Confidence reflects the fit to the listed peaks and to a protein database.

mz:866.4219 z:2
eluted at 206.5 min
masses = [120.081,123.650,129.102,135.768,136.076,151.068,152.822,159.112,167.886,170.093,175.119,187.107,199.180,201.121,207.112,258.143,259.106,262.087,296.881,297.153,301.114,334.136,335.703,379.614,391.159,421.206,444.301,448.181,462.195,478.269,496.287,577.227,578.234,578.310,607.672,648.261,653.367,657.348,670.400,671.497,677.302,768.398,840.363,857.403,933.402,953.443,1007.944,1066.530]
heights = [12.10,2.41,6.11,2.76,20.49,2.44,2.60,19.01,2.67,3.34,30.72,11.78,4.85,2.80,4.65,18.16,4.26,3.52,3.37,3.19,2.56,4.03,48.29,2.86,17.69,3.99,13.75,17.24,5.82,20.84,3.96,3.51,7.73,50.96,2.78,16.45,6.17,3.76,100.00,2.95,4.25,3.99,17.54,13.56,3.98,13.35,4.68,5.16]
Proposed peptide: [Acetyl]-SFGGADAEGLDPEIRR
Confidence: 99%
Calculated monoisotopic mass: 1730.8224 Da
Error: +4.0 ppm
Share of listed intensity explained: 55%
Cleavages seen: 9 of 15
From protein: Mitochondrial import inner membrane translocase subunit (TRIADDRAFT_24994, B3RXF1)
Protein positions: 2-17
Measured neutral mass: 1730.829 Da
Order not shown by the fragments: S1-G3, G9-D11, P12-E13, I14-R15
Marked peaks:
imm F: 120.081
y1: 175.119
b2-H2O: 259.106
GGAD internal: 301.114
b3: 334.136
b4: 391.159
y3: 444.301
b5: 462.195
y8 2+: 478.269
PEIR internal: 496.287
b6: 577.227
y10 2+: 578.310
b7: 648.261
y5-NH3: 653.367
y5: 670.400
y6-NH3: 768.398
p-H2O 2+: 857.403

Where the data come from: Material from Trichoplax sp. H2 was analysed. Experimental condition: material: whole animals. Proteins were cut into peptides with trypsin. The measurements used Q Exactive as the mass spectrometer and HCD for fragmentation.